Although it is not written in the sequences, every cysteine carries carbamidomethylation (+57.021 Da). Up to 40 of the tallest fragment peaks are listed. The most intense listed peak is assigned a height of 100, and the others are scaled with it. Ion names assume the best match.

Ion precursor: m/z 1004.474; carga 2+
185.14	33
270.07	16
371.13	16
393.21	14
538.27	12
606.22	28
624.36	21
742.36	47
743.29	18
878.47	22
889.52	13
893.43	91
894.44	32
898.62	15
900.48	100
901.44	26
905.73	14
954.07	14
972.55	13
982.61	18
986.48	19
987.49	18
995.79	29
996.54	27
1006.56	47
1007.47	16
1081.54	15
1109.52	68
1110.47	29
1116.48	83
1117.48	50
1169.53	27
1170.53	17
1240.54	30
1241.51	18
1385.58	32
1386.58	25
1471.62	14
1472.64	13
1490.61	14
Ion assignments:
- 185.14: y1
- 371.13: b4
- 742.36: y6
- 743.29: y6 M+1
- 878.47: y7
- 905.73: y15(2+)
- 954.07: y16(2+)
- 995.79: p-H2O(2+)
- 1006.56: y8
- 1007.47: y8 M+1
- 1169.53: y9
- 1170.53: y9 M+1
- 1240.54: y10
- 1241.51: y10 M+1
- 1490.61: y12
Assignment: TPGDFSYAYQK(+8.01)PEETTR(+10.01)
Posterior probability: 0.99
Other contenders: n/a
PTMs: a heavy SILAC label on K11 and a heavy SILAC label on R17 | Theoretical neutral mass: 2006.9341 Da | Intensity explained: 31% | Cleavages seen: 10 of 16

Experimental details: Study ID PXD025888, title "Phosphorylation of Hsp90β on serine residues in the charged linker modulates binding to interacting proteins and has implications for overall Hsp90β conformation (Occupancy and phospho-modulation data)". Sample source (organism): Homo sapiens. Spectrometer: Orbitrap Fusion. Low-resolution MS/MS; allow 0.5 m/z on fragment masses.